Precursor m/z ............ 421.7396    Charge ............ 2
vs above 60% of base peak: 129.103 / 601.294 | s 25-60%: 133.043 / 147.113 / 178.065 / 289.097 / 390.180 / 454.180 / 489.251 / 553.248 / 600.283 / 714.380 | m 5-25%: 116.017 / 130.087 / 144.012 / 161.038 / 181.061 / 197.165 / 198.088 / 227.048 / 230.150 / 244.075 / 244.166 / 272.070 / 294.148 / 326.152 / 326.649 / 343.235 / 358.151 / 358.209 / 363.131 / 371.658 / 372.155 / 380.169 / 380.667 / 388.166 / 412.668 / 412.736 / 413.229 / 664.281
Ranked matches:
* KIGADNPK (99%)
Molecular formula: C36H63N11O12
Theoretical neutral mass: 841.4658 Da
Error: -1.3 ppm
Intensity explained: 36%
Bonds covered: 5 of 7
Protein's organism: Danio rerio
Precursor neutral mass: 841.465 Da
Labelled peaks: y1-18 = 129.103, y1-17 = 130.087, y1 = 147.113, y2 = 244.166, y3 = 358.209, precursor-18^2 = 412.736, precursor-17^2 = 413.229, y6 = 601.294, y7 = 714.380

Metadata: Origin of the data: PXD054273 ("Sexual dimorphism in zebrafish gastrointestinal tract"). The sample comes from Danio rerio. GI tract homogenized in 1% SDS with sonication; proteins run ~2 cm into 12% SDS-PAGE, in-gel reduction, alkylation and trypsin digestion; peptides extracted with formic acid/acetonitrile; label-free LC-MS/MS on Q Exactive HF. Recorded for this sample: material: gastrointestinal tract. The enzyme used for digestion was trypsin. Instrument: Q Exactive HF, HCD.